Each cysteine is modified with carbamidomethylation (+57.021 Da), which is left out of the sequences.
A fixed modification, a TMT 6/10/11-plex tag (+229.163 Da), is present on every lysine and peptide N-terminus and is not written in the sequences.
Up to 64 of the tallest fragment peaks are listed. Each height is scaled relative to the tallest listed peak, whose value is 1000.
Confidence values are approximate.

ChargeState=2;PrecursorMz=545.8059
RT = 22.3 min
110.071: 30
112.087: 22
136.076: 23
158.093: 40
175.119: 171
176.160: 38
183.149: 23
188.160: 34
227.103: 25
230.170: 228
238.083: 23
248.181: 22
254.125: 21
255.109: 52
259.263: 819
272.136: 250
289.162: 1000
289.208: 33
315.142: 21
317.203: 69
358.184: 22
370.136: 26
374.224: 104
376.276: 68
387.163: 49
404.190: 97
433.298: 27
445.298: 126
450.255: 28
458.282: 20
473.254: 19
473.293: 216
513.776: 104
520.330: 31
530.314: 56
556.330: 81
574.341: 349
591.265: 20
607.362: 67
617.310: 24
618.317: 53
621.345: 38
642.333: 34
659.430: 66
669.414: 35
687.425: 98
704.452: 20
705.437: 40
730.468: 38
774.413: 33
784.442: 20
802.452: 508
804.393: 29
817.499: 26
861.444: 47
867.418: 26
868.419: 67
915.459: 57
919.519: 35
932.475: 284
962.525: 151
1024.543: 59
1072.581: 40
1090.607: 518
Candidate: SGVTIDNR
P(correct): 99%
Alternative assignments: -
PTMs: only the fixed ones
Formula: C42[13C]4H80N13[15N]O16
Monoisotopic mass: 1089.5981 Da
Precursor mass error: -0.8 ppm
Precursor neutral mass: 1089.597 Da
Order not fixed by the main ion series: none
Labelled peaks:
110.071: 30 "unknown"
112.087: 22 "imm(R-NH3)"
136.076: 23 "unknown"
158.093: 40 "y1-NH3"
175.119: 171 "y1"
176.160: 38 "unknown"
183.149: 23 "unknown"
188.160: 34 "unknown"
227.103: 25 "unknown"
230.170: 228 "cleaved tag"
238.083: 23 "unknown"
248.181: 22 "unknown"
254.125: 21 "unknown"
255.109: 52 "unknown"
259.263: 819 "unknown"
272.136: 250 "y2-NH3"
289.162: 1000 "y2"
289.208: 33 "a1"
315.142: 21 "unknown"
317.203: 69 "b1"
358.184: 22 "unknown"
370.136: 26 "unknown"
374.224: 104 "b2"
376.276: 68 "unknown"
387.163: 49 "y3-NH3"
404.190: 97 "y3"
433.298: 27 "unknown"
445.298: 126 "a3"
450.255: 28 "unknown"
458.282: 20 "unknown"
473.254: 19 "unknown"
473.293: 216 "b3"
513.776: 104 "unknown"
520.330: 31 "unknown"
530.314: 56 "unknown"
556.330: 81 "b4-H2O"
574.341: 349 "b4"
591.265: 20 "unknown"
607.362: 67 "unknown"
617.310: 24 "unknown"
618.317: 53 "y5"
621.345: 38 "unknown"
642.333: 34 "unknown"
659.430: 66 "a5"
669.414: 35 "b5-H2O"
687.425: 98 "b5"
704.452: 20 "unknown"
705.437: 40 "unknown"
730.468: 38 "unknown"
774.413: 33 "y7"
784.442: 20 "b6-H2O"
802.452: 508 "b6"
804.393: 29 "unknown"
817.499: 26 "unknown"
861.444: 47 "unknown"
867.418: 26 "unknown"
868.419: 67 "unknown"
915.459: 57 "unknown"
919.519: 35 "unknown"
932.475: 284 "unknown"
962.525: 151 "unknown"
1024.543: 59 "unknown"
1072.581: 40 "unknown"
1090.607: 518 "parent"

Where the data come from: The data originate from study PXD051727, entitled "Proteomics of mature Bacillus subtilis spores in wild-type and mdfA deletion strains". Sample species: Bacillus subtilis PY79. Recorded for this sample: strain: PY79; material: mature spores; extract: high pH reversed-phase peptide fraction; fraction: 2. Protease for the digest: trypsin. Run on Orbitrap Fusion.